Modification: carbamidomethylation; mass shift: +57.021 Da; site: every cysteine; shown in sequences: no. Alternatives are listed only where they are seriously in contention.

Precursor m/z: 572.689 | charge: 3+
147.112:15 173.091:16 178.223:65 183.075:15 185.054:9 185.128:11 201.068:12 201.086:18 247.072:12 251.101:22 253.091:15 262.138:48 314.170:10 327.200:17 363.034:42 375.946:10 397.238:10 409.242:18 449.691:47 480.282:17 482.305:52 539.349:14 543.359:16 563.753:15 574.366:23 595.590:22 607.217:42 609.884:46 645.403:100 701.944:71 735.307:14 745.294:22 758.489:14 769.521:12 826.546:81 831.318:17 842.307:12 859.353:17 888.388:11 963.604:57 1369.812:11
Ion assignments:
645.403: y13²⁺
826.546: y8
701.944: y14²⁺
963.604: y9
482.305: y9²⁺
609.884: y12²⁺
574.366: y11²⁺
409.242: b4-H2O
201.086: b2
327.200: int IAAA
480.282: b5-H2O
173.091: a2
543.359: y5
183.075: b2-H2O
758.489: y15²⁺
769.521: y7
185.128: int AI
314.170: b3
Top candidate: EAIIAAAIHGLIVGVIR (0.99)
Elemental formula: C79H138N22O20; Theoretical neutral mass: 1715.0458 Da; Matched intensity: 54%; Backbone bonds with an ion: 9 of 16; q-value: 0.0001; Protein: Integral membrane protein (MSMEI_6485, I7GG15); Position in protein: 53-69; Taxon: Mycolicibacterium smegmatis; Precursor neutral mass: 1715.045 Da

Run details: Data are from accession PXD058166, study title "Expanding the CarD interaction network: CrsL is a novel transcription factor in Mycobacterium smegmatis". Source organism: Mycolicibacterium smegmatis. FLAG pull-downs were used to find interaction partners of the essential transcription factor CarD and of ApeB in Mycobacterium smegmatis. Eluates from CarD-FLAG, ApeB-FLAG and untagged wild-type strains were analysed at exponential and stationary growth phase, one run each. Proteins were digested with trypsin. The instrument was Orbitrap Fusion Lumos, and the fragmentation method was HCD.